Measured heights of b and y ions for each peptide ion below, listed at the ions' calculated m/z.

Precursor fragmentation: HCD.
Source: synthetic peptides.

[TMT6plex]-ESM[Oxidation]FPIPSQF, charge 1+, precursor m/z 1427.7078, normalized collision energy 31
294.145 6 y2+
359.213 17 b1+
381.177 3 y3+
446.245 19 b2+
478.230 54 y4+
591.314 4 y5+
593.280 38 b3+
688.366 16 y6+
740.349 83 b4+
835.435 10 y7+
837.401 38 b5+
950.485 100 b6+
1134.570 9 b8+
1262.629 9 b9+

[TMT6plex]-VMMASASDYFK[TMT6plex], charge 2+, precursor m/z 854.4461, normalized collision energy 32
329.239 95 b1+
376.276 63 y1+
460.279 72 b2+
523.344 32 y2+
591.320 54 b3+
662.357 43 b4+
686.407 100 y3+
749.389 32 b5+
801.434 17 y4+
820.426 21 b6+
888.466 32 y5+
907.458 12 b7+
959.504 21 y6+
1022.485 71 b8+
1046.536 38 y7+
1117.573 39 y8+
1185.548 21 b9+
1248.613 28 y9+
1332.617 12 b10+
1379.654 48 y10+

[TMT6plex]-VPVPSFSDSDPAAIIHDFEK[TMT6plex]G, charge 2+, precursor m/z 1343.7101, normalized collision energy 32
329.239 100 b1+
426.291 9 b2+
433.297 11 y2+
525.360 65 b3+
562.340 5 y3+
709.408 34 y4+
713.898 5 y11++
824.435 17 y5+
961.494 34 y6+
989.510 6 b17++
1058.572 20 b8+
1074.578 24 y7+
1081.534 52 y18++
1179.594 60 y20++
1187.662 7 y8+
1258.699 9 y9+
1260.631 58 b10+
1306.194 9 b20++
1426.789 82 y11+
1428.721 4 b12+
1612.842 6 b14+
1628.848 8 y13+
1725.926 4 b15+

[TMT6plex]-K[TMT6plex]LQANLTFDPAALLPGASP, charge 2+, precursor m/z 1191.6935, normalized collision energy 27
203.103 1 y2+
331.161 1 y4+
428.214 62 y5+
541.298 12 y6+
700.512 1 b2+
745.443 35 b9++
793.969 3 b10++
829.488 14 b11++
865.006 55 b12++
893.509 4 y10+
899.608 1 b4+
921.548 100 b13++
978.090 88 b14++
1013.651 2 b5+
1026.617 1 b15++
1055.127 2 b16++
1090.646 6 b17++
1126.735 3 b6+
1134.162 9 b18++
1227.782 2 b7+
1374.851 2 b8+
1489.878 14 b9+
1657.968 1 b11+
1729.005 1 b12+
1842.089 2 b13+
1955.173 7 b14+

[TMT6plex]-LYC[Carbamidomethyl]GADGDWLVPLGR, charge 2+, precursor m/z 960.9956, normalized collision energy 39
175.119 29 y1+
232.140 10 y2+
343.254 76 b1+
345.224 4 y3+
442.277 92 y4+
506.318 32 b2+
541.346 15 y5+
654.430 9 y6+
666.348 14 b3+
723.370 12 b4+
794.407 10 b5+
840.509 100 y7+
909.434 28 b6+
955.536 2 y8+
966.455 4 b7+
1012.557 47 y9+
1081.482 51 b8+
1127.584 4 y10+
1198.621 2 y11+
1255.643 7 y12+
1267.562 13 b9+
1380.646 8 b10+
1415.674 5 y13+
1479.714 3 b11+
1578.737 6 y14+

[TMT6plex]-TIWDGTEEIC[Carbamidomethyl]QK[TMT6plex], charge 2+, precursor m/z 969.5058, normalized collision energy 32
331.218 50 b1+
376.276 37 y1+
444.302 52 b2+
504.334 17 y2+
630.381 20 b3+
664.365 37 y3+
745.408 100 b4+
777.449 22 y4+
802.430 7 b5+
903.477 9 b6+
906.492 17 y5+
1032.520 11 b7+
1035.534 11 y6+
1136.582 7 y7+
1161.562 20 b8+
1193.603 70 y8+
1274.647 13 b9+
1308.630 20 y9+
1434.677 4 b10+
1494.710 26 y10+
1562.736 4 b11+
1607.794 11 y11+

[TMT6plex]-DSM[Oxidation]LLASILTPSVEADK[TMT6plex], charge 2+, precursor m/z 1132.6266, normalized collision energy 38
345.197 22 b1+
376.276 100 y1+
432.229 19 b2+
491.303 15 y2+
562.340 27 y3+
579.265 17 b3+
691.382 20 y4+
692.349 21 b4+
790.451 7 y5+
805.433 17 b5+
876.470 15 b6+
877.483 8 y6+
963.502 14 b7+
974.536 76 y7+
1075.583 22 y8+
1076.586 14 b8+
1188.667 18 y9+
1189.670 13 b9+
1290.718 3 b10+
1301.751 6 y10+
1388.783 10 y11+
1459.821 8 y12+

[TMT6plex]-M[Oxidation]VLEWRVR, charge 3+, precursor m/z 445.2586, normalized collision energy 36
175.119 20 y1+
215.648 1 y3++
274.187 8 y2+
308.688 100 y4++
373.209 1 y5++
377.206 5 b1+
429.751 3 y6++
430.288 1 y3+
476.274 8 b2+
479.285 10 y7++
530.794 2 b6++
589.358 4 b3+
616.368 3 y4+
718.401 3 b4+
745.410 2 y5+
858.494 2 y6+

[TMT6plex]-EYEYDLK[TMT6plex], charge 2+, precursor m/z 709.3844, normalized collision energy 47
359.213 100 b1+
376.276 41 y1+
489.360 39 y2+
522.276 29 b2+
604.387 8 y3+
651.319 30 b3+
767.450 5 y4+
814.382 4 b4+
896.493 2 y5+
929.409 22 b5+
1059.556 2 y6+